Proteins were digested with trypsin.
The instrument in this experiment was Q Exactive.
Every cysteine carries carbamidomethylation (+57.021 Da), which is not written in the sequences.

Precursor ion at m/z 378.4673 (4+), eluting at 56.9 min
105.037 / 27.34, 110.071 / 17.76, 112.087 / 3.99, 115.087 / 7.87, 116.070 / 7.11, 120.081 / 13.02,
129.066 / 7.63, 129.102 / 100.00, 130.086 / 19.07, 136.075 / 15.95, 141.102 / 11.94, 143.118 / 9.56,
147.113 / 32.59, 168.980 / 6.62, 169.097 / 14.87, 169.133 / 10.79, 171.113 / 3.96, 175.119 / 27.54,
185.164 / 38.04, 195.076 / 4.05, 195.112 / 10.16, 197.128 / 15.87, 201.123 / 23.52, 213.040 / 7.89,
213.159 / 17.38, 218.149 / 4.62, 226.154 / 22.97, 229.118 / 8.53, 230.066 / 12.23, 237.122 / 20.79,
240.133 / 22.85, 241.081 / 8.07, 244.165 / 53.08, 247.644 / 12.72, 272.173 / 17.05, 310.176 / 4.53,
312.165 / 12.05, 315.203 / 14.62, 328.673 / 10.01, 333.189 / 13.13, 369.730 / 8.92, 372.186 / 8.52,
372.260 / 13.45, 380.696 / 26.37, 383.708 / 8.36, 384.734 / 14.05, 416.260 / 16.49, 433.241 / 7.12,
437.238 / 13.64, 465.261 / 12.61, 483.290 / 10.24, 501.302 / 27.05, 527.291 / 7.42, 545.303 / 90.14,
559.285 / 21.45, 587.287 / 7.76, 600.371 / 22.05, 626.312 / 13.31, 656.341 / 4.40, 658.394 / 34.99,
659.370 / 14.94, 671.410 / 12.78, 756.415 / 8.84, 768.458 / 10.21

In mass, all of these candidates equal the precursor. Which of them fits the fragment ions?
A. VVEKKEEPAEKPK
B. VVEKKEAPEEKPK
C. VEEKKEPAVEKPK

Candidate C. The number of matched b and y ions is 4 for A, 4 for B and 9 for C.

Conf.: 0.99
Annotation:
- y1-H2O, 129.102
- y2, 244.165
- y1, 147.113
- y4, 501.302
- a2, 201.123
- y2-H2O, 226.154
- y5, 600.371
- y1-NH3, 130.086
- y7^2, 384.734
- y3, 372.260
- y6, 671.410
- y4-H2O, 483.290
- y7, 768.458
- b2, 229.118